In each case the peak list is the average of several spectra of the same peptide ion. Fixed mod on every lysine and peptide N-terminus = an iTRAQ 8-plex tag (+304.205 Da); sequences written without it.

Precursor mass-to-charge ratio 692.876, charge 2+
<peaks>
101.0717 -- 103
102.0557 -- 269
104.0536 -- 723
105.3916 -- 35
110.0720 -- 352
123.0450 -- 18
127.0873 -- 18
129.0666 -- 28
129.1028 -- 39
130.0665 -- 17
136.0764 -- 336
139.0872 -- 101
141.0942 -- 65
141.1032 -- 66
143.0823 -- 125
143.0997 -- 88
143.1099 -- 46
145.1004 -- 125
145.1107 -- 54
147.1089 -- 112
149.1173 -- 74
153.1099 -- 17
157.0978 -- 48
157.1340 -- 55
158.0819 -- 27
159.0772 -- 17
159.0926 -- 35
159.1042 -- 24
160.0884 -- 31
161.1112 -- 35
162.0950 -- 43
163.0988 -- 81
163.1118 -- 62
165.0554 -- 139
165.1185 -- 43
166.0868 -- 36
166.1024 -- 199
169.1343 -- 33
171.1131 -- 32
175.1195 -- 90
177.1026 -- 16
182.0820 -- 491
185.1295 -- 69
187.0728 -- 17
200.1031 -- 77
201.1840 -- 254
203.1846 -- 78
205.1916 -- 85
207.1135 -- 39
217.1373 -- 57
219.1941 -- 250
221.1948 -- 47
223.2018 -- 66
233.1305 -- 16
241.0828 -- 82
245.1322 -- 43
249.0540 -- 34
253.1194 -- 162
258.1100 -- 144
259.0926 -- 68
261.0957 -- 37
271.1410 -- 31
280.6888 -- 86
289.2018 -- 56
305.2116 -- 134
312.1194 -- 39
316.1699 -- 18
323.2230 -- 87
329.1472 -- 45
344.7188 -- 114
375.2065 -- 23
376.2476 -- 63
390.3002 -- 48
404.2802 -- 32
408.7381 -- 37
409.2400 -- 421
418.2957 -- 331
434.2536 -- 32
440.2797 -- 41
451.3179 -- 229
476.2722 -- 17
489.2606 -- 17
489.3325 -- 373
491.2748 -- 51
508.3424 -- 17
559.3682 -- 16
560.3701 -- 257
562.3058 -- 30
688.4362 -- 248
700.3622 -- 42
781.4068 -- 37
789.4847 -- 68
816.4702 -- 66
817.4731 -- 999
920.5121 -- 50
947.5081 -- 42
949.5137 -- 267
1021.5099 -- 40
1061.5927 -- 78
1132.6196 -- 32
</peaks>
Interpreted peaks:
182.0820 y1 +Y
253.1194 y2 +A
418.2957 b1 +L
489.3325 b2 +A
560.3701 b3 +A
688.4362 b4 +Q
817.4731 b5 +E
1061.5927 b7 +ML
1132.6196 b8 +A
390.3002 a1
789.4847 a5
271.1410 internal-AAQ
316.1699 internal-MLA
329.1472 internal-AQE
101.0717 immonium Q
102.0557 immonium E
104.0536 immonium M
136.0764 immonium Y
305.2116 intact tag
Suggested sequence: LAAQEMLAAY (firm)
Chemical formula: C55[13C]7H101N14[15N]O18S | Explained intensity: 45% | Bond coverage: 8 of 9 | Protein: Protein/nucleic acid deglycase 1 (hchA, P31658) | Position in protein: 272-281 | Order not fixed by the main ion series: M6-L7

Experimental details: The sample comes from Escherichia coli. Fragmentation used: HCD.